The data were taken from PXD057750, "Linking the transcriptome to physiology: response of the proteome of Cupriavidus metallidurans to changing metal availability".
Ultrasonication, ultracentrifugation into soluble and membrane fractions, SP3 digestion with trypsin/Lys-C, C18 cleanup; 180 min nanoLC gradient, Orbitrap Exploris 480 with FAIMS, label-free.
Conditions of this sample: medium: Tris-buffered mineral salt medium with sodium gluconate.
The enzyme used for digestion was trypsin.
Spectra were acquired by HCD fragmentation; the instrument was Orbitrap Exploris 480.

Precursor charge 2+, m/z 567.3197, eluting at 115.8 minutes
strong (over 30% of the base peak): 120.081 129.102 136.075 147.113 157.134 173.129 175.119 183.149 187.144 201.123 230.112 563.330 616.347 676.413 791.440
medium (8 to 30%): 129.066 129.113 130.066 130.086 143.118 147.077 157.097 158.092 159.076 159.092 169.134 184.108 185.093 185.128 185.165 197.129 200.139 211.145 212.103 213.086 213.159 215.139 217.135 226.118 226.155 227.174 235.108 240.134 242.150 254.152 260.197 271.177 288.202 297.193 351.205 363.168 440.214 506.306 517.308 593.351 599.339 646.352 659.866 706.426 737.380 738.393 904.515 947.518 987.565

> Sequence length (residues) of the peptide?
Its length is 11 residues.

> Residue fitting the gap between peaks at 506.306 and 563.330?
The two peaks differ by 57.024; this matches glycine (G), residue mass 57.021.

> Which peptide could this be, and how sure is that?
1. AGTLDIGAFLR | confident

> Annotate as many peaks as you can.
175.119 (y1 +R), 288.202 (y2 +L), 506.306 (y4 +AF), 563.330 (y5 +G), 676.413 (y6 +I), 791.440 (y7 +D), 904.515 (y8 +L), 129.066 (b2 +AG), 230.112 (b3 +T), 158.092 (y1-NH3), 271.177 (y2-NH3), 987.565 (y9-H2O), 212.103 (b3-H2O), 440.214 (b5-H2O), 242.150 (internal-IGA), 120.081 (immonium F), 129.113 (immonium R)